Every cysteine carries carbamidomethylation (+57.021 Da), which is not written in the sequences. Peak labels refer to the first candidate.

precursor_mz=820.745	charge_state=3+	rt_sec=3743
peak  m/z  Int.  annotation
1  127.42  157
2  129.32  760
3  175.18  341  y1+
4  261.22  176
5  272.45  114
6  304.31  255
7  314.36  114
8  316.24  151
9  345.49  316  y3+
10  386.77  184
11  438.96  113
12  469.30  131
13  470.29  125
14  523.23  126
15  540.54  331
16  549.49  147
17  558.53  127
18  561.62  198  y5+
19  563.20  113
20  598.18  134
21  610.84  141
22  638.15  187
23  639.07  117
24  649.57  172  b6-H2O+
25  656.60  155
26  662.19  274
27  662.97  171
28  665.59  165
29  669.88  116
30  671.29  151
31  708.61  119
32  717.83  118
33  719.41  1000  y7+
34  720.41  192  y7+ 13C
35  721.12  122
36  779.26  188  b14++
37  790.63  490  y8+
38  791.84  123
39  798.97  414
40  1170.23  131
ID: ALKPPCDLSMQSVEIAGTTDGIR selected as M+1
Match confidence: possible
Other contenders: ALKPPCDLSMQ[Deamidated]SVEIAGTTDGIR (unlikely)
Measured neutral mass: 2459.213 Da (M+1 peak)

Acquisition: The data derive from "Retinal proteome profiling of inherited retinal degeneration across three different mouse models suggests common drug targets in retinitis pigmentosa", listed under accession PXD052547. Organism(s): Mus musculus. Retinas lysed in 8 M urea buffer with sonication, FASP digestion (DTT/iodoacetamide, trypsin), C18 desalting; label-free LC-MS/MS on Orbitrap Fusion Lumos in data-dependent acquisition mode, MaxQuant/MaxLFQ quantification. The sample: material: retina; genotype: RhoP23H/WT heterozygous; health: retinitis pigmentosa model (autosomal dominant). The digesting enzyme was trypsin. Spectra from Orbitrap Fusion Lumos, fragmentation method HCD. Fragments were measured at unit resolution, so match them within 0.5 m/z.